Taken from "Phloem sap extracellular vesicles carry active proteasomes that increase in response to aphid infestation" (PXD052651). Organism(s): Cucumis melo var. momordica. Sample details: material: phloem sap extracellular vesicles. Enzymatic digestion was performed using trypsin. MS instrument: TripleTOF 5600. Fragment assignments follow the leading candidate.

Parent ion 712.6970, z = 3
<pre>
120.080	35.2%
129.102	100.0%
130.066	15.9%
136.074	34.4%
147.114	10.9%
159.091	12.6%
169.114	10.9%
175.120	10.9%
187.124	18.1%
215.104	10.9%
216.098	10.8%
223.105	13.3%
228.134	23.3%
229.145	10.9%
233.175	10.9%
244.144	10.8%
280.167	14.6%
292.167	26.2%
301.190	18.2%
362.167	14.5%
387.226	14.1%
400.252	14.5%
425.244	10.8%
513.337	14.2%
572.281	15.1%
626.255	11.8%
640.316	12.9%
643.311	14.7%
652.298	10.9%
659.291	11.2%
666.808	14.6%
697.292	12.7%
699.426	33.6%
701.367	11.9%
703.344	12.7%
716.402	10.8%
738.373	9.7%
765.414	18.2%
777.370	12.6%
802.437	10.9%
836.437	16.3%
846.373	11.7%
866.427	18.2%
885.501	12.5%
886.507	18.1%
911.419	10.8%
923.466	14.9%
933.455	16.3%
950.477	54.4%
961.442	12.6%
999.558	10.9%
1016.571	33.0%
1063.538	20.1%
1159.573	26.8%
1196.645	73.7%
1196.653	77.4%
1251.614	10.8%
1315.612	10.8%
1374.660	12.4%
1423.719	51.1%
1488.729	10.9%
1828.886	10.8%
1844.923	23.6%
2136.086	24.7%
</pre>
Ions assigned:
- 147.114: y1
- 301.190: y3
- 400.252: y4
- 513.337: y5
- 699.426: y6
- 885.501: y7
- 999.558: y8
- 1159.573: y9
- 1374.660: y11
- 1488.729: y12
- 866.427: y14++
- 1844.923: y15
- 292.167: b2
- 129.102: y1-H2O
- 2136.086: p
- 136.074: Y immonium
- 159.091: W immonium
Peptide matches:
#1 YKLDKNTNC[Carbamidomethyl]NWWLVGPK (prob. 99%)
Mods: carbamidomethylation on C9
Molecular formula: C98H146N26O26S
Explained intensity: 32%
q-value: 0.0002
Precursor neutral mass: 2135.069 Da